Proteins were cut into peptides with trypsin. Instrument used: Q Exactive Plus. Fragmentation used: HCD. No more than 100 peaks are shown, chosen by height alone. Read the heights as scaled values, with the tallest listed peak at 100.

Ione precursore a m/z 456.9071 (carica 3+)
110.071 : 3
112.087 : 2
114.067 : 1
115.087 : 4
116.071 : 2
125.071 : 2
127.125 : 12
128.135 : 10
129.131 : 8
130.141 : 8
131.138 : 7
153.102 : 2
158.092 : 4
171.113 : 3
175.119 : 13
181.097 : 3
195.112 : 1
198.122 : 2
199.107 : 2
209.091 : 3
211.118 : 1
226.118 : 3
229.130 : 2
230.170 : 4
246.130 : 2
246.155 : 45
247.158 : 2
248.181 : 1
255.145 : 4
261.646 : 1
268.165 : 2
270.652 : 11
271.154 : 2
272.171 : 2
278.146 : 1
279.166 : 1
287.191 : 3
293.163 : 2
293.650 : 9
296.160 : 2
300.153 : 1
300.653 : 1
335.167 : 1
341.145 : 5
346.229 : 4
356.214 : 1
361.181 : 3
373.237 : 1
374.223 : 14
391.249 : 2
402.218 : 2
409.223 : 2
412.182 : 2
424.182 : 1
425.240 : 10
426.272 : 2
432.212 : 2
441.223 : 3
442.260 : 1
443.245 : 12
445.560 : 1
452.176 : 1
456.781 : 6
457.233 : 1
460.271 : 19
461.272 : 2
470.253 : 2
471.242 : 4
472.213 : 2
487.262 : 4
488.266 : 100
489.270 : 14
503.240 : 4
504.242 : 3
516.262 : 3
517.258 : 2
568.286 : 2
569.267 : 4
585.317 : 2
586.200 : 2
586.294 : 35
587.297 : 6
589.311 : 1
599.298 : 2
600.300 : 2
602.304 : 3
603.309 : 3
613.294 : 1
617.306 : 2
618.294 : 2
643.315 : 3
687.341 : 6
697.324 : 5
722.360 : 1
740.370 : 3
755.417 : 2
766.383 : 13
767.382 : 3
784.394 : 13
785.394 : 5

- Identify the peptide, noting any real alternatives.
  (+229.16)-GSNPPTPQDAR
Chance of being right: 0.99

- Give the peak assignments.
  112.087 = imm(R-NH3) | 127.125 = reporter ion | 128.135 = reporter ion | 129.131 = reporter ion | 130.141 = reporter ion | 131.138 = reporter ion | 158.092 = y1-NH3 | 171.113 = int(PT-CO) | 175.119 = y1 | 181.097 = y3(2+) | 195.112 = int(PP) | 198.122 = int(PQ-CO) | 199.107 = int(PT) | 226.118 = int(PQ) | 229.130 = y2-NH3 | 230.170 = intact tag | 246.155 = y2 | 247.158 = y2 iso1 | 287.191 = b1 | 293.650 = y5(2+) | 296.160 = int(PPT) | 335.167 = y6-H2O(2+) | 341.145 = int(PQD) | 346.229 = a2 | 356.214 = b2-H2O | 361.181 = y3 | 374.223 = b2 | 412.182 = int(PQDA) | 441.223 = y8(2+) | 460.271 = a3 | 461.272 = a3 iso1 | 470.253 = b3-H2O | 471.242 = b3-NH3 | 472.213 = y4-NH3 | 488.266 = b3 | 489.270 = b3 iso1 | 568.286 = b4-NH3 | 569.267 = y5-NH3 | 585.317 = b4 | 586.294 = y5 | 587.297 = y5 iso1 | 687.341 = y6 | 784.394 = y7 | 785.394 = y7 iso1

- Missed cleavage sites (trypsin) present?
  None present.

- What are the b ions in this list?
  b1, b2, b3 and b4.

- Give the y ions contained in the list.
  y1, y2, y3, y5, y6, y7 and y8.

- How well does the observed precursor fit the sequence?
  Compared with the calculated m/z (456.9072), the error amounts to -0.1 ppm.